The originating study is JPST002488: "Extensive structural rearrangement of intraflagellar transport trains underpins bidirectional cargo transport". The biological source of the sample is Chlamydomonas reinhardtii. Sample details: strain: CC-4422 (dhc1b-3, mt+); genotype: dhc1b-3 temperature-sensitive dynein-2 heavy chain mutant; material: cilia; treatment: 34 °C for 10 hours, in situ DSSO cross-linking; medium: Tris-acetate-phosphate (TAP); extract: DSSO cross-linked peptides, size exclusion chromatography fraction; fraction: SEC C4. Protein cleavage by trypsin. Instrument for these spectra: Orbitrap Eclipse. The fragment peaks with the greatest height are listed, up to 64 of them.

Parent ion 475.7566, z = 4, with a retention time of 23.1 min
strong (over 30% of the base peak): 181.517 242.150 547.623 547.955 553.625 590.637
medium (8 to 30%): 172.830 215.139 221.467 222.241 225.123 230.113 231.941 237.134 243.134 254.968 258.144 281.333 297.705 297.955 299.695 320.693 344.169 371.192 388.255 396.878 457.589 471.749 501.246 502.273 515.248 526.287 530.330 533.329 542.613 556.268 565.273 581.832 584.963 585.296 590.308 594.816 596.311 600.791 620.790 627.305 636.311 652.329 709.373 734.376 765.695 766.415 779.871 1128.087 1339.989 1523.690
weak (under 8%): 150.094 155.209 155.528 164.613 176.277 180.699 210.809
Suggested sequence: LQELLDHANAHQAALQK (0.99)
Calculated monoisotopic mass: 1898.9963 Da; Error: +0.5 ppm; Observed mass: 1898.997 Da
Marked peaks: y3 at 388.255, y5 at 530.330, y10++ at 526.287, y11++ at 594.816, y11+++ at 396.878, y12++ at 652.329, y15+++ at 553.625, y16+++ at 596.311, b2 at 242.150, b3 at 371.192, b15+++ at 542.613, y2-NH3 at 258.144, b2-NH3 at 225.123